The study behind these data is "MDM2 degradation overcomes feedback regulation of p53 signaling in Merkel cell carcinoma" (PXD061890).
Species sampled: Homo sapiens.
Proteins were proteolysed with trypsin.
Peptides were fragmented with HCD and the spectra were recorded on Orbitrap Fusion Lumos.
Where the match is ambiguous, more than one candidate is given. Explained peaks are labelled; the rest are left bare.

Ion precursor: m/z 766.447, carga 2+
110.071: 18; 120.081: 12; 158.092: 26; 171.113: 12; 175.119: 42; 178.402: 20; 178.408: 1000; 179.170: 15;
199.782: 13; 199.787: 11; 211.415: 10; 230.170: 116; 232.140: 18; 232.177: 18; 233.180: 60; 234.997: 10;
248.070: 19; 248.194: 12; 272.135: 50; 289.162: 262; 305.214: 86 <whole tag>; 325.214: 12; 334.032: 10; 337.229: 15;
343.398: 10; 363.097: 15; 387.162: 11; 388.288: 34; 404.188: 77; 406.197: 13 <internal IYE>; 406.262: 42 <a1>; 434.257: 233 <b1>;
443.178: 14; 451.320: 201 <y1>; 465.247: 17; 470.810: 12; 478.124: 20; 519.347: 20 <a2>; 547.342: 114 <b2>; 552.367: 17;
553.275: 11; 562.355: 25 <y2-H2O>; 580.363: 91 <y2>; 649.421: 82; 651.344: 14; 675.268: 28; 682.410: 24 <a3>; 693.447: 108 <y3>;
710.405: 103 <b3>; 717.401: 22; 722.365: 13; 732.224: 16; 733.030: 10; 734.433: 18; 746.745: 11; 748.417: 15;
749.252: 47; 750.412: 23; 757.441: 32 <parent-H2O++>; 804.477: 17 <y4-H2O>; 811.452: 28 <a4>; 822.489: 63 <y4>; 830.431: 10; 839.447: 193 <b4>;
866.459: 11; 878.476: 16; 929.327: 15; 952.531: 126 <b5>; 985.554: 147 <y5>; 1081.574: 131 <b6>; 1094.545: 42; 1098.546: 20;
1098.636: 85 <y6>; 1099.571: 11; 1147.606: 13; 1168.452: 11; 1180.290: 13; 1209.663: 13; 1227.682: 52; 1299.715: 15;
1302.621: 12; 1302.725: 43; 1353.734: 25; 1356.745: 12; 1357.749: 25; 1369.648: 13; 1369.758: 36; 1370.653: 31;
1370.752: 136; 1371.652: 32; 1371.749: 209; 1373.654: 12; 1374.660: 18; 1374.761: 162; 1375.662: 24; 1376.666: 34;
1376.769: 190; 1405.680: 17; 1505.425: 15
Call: (tmtpro)-EIYELEK(tmtpro) (high)
PTMs: a TMTpro tag on the N-terminus and a TMTpro tag on K7 | Molecular formula: C58[13C]14H116N10[15N]4O21 | Theoretical neutral mass: 1530.8791 Da | Share of listed intensity explained: 34% | Cleavages seen: 6 of 6 | Protein match: Mitochondrial assembly of ribosomal large subunit protein 1 (MALSU1, Q96EH3) | Position in protein: 186-192 | Organism: Homo sapiens | Observed mass: 1530.879 Da